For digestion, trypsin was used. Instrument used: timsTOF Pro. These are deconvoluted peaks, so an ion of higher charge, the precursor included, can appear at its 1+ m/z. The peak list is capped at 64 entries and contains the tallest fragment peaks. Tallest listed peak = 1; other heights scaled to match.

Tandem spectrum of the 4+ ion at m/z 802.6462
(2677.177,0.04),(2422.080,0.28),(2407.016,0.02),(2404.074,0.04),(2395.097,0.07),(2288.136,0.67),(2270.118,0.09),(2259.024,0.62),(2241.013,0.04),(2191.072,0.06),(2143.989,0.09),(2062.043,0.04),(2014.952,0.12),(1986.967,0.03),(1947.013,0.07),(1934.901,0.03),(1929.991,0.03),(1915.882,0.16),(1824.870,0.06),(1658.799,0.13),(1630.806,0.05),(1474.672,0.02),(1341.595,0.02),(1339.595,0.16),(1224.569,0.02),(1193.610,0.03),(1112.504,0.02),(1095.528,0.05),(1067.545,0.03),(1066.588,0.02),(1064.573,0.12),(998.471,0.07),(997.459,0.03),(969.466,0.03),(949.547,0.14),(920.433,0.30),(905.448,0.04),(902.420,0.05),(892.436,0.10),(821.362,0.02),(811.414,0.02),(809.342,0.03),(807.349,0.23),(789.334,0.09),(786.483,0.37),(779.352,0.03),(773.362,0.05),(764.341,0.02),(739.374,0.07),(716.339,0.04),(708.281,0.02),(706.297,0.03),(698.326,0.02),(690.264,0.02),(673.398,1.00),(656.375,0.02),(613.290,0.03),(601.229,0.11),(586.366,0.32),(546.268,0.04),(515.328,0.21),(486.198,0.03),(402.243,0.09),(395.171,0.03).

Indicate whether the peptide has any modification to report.
Yes, record carbamidomethylation on C5, carbamidomethylation on C6 and carbamidomethylation on C16.

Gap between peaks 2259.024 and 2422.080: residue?
The gap amounts to 163.056; the matching residue is tyrosine (Y) at residue mass 163.063.

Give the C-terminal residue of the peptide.
Arginine, R.

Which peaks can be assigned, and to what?
673.40 [y6], 2288.14 [y19], 2259.02 [b19], 786.48 [y7], 586.37 [y5], 920.43 [b8], 2422.08 [b20], 807.35 [b7], 515.33 [y4], 1915.88 [b16], 949.55 [y8], 1658.80 [b14], 1064.57 [y9], 2014.95 [b17], 601.23 [int. PC[Carbamidomethyl]VED], 892.44 [a8], 2270.12 [y19-H2O], 402.24 [y3], 2143.99 [b18], 789.33 [b7-H2O], 1947.01 [y16], 739.37 [int. PEDQRL], 2191.07 [y18], 902.42 [b8-H2O], 773.36 [b13 2+], 1630.81 [a14], 2241.01 [b19-H2O], 546.27 [b5], 2404.07 [b20-H2O], 2062.04 [y17], 486.20 [int. PC[Carbamidomethyl]VE], 779.35 [a7], 706.30 [b6], 1986.97 [a17], 1929.99 [y16-NH3], 395.17 [b7-H2O 2+], 1193.61 [y10], 656.38 [y6-NH3]

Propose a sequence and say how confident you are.
VGTKC[Carbamidomethyl]C[Carbamidomethyl]TLPEDQRLPC[Carbamidomethyl]VEDYLSAILNR (prob. 0.99)

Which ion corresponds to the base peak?
The annotation at m/z 673.398 is y6, which stands for the last 6 residues (SAILNR), charge 1+.

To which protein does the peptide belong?
Albumin (Alb, P07724), residues 457 to 483.